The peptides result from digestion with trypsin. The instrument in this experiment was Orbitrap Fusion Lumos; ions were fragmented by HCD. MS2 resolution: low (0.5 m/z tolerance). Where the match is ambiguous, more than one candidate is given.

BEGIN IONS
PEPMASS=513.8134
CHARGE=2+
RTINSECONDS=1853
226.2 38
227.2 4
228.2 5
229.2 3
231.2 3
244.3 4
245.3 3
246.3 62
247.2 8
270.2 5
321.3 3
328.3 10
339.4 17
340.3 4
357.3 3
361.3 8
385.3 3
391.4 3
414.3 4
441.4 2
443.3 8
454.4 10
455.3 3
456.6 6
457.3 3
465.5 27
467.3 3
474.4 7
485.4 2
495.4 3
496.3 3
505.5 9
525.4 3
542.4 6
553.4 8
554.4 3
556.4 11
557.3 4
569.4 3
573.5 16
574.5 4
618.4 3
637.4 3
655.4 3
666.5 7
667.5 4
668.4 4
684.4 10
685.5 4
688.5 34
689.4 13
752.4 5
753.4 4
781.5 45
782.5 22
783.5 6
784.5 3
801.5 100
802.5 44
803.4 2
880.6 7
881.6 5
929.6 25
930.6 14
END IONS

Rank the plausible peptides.
1. PKIDVLDVK, probability 0.99

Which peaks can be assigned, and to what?
| m/z | ion |
|---|---|
| 246.3 | y_2 |
| 361.3 | y_3 |
| 474.4 | y_4 |
| 573.5 | y_5 |
| 688.5 | y_6 |
| 801.5 | y_7 |
| 929.6 | y_8 |
| 465.5 | y_8++ |
| 226.2 | b_2 |
| 339.4 | b_3 |
| 454.4 | b_4 |
| 553.4 | b_5 |
| 666.5 | b_6 |
| 781.5 | b_7 |
| 880.6 | b_8 |
| 228.2 | y_2-H2O |
| 457.3 | y_4-NH3 |
| 556.4 | y_5-NH3 |
| 321.3 | b_3-H2O |
| 525.4 | a_5 |
| 455.3 | b_4 M+1 |
| 554.4 | b_5 M+1 |
| 557.3 | y_5-NH3 M+1 |
| 574.5 | y_5 M+1 |
| 689.4 | y_6 M+1 |
| 782.5 | b_7 M+1 |
| 802.5 | y_7 M+1 |
| 881.6 | b_8 M+1 |
| 930.6 | y_8 M+1 |